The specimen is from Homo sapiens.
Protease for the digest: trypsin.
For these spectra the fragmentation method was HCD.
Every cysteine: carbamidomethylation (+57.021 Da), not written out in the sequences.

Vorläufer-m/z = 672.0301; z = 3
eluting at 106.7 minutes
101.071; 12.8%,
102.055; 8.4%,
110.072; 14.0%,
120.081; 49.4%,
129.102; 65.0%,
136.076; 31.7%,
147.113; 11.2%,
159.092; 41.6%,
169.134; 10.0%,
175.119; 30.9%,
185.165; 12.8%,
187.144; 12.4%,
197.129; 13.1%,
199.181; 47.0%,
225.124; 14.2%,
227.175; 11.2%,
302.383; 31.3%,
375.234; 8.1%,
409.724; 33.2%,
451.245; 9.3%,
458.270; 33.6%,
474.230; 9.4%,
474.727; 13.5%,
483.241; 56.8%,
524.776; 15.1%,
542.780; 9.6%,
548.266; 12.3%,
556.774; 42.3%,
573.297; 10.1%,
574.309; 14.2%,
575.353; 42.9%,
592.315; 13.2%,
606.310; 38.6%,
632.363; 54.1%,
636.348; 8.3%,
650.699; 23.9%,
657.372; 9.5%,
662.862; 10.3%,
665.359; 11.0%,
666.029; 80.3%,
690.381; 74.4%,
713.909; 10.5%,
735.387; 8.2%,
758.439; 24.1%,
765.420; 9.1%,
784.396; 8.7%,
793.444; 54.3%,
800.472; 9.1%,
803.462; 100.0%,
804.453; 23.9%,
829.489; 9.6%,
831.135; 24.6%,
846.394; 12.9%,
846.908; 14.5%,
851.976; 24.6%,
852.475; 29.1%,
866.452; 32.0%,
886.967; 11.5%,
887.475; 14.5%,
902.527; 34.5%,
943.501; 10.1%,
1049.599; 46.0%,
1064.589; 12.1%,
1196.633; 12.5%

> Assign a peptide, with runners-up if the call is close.
QIRPHWM(+15.99)FVLDSLLSR 0.99

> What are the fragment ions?
175.119,y1
375.234,y3
575.353,y5
690.381,y6
803.462,y7
902.527,y8
1049.599,y9
1196.633,y10
886.967,y14²⁺
943.501,y15²⁺
632.363,b5
409.724,b6²⁺
483.241,b7²⁺
556.774,b8²⁺
606.310,b9²⁺
225.124,b2-NH3
474.230,b7-H2O²⁺
474.727,b7-NH3²⁺
548.266,b8-NH3²⁺
101.071,a1
650.699,p-CH4SO³⁺
666.029,p-H2O³⁺
199.181,internal LL-CO
227.175,internal LL
110.072,Imm-H
120.081,Imm-F
159.092,Imm-W
887.475,y14²⁺ isotope

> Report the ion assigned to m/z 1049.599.
m/z 1049.599, ion y9, the last 9 residues (FVLDSLLSR), charge 1+.